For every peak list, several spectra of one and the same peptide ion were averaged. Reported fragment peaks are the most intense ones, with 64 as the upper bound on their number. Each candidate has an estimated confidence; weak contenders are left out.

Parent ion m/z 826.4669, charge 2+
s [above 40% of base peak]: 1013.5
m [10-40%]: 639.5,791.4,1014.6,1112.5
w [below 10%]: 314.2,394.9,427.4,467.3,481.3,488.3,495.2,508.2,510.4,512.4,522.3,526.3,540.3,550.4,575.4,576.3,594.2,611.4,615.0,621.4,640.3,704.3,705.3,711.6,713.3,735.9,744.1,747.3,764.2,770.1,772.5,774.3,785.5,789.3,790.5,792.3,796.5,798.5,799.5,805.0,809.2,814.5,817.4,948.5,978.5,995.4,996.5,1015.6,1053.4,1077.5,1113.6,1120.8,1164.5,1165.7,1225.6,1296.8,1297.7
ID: ILEALVPVLESPESR
Match probability: 0.99
Close rivals: none
Modified residues: none | Monoisotopic mass: 1650.9192 Da | Intensity explained: 69% | Backbone bonds with an ion: 6 of 14 | Taxon: Schizosaccharomyces pombe
Marked peaks:
  488.3 y(4)
  575.4 y(5)
  704.3 y(6)
  1013.5 y(9)
  1112.5 y(10)
  713.3 y(13)++
  540.3 b(5)
  639.5 b(6)
  948.5 b(9)
  1077.5 b(10)
  1164.5 b(11)
  799.5 y(7)-H2O
  995.4 y(9)-H2O
  621.4 b(6)-H2O
  611.4 a(6)
  576.3 y(5) isotope
  705.3 y(6) isotope
  1014.6 y(9) isotope
  1113.6 y(10) isotope
  1165.7 b(11) isotope

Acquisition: organism=Schizosaccharomyces pombe. Fragmentation type: CID. Fragment tolerance: 0.5 m/z.